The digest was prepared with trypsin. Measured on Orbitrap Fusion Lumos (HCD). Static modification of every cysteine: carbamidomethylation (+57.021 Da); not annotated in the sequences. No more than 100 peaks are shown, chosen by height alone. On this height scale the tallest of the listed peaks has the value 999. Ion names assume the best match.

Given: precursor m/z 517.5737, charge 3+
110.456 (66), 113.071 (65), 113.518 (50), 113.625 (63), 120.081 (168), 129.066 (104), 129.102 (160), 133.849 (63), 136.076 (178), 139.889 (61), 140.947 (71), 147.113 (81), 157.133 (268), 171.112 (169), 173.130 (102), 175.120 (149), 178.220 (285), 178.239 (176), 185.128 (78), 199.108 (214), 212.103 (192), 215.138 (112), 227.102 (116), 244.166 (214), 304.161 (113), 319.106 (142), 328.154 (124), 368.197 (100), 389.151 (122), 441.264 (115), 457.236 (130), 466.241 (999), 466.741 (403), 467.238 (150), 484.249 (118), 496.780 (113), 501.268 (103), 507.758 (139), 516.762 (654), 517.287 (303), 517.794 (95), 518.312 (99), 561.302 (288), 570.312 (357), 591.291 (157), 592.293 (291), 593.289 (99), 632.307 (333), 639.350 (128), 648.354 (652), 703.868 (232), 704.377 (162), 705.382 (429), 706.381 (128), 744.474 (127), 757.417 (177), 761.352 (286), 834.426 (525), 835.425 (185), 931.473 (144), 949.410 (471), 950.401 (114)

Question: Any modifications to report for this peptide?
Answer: No, there is none to report.

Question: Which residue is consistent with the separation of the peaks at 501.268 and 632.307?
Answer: The gap equals 131.039 and corresponds to methionine (M), which has a residue mass of 131.040.

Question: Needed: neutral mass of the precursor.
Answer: That works out to 1549.699 Da: (m/z − 1.00728) × 3.

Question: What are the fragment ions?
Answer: 147.113 (y1 +K); 244.166 (y2 +P); 501.268 (y4 +QE); 632.307 (y5 +M); 761.352 (y6 +E); 949.410 (y8 +GM); 185.128 (b2 +AI); 129.102 (y1-H2O); 157.133 (a2)

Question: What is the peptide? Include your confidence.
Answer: AISCAVGMEMQEPK
Match probability: 0.99

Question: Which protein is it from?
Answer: Sodium-coupled neutral amino acid transporter 5 (Slc38a5, Q3U1J0), residues 2 to 15.

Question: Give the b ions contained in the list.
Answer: b2.

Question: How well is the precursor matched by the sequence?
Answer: Error in ppm: +3.5 (calculated m/z 517.5719).